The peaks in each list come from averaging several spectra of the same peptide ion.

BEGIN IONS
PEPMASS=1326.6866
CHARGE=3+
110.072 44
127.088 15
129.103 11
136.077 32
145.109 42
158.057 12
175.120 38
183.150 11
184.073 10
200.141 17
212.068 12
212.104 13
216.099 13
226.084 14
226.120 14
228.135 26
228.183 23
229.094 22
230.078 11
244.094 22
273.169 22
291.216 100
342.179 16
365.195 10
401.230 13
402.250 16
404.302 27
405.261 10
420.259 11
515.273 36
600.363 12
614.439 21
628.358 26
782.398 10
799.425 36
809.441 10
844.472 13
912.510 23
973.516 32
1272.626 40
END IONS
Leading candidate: (itraq4)-QQNLGNIINHLNNIITQC(cam)SNK(itraq4)PSDESQNIINR
Chance of being right: 90%
Chemical formula: C160[13C]6H277N53[15N]2O56S
Peak assignments: imm(H) 110.072, intact tag 145.109, y1 175.120, NL-28 internal 200.141, SQ internal 216.099, NL internal 228.135, NN internal 229.094, b1 273.169, LNN internal 342.179, INH internal 365.195, b2 401.230, y3 402.250, b3 515.273, a4 600.363, b4 628.358, b6-17 782.398, b6 799.425, b13^2 809.441, y7 844.472, b7 912.510, y8 973.516, y11 1272.626

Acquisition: Organism: Plasmodium falciparum. The data were collected using HCD fragmentation.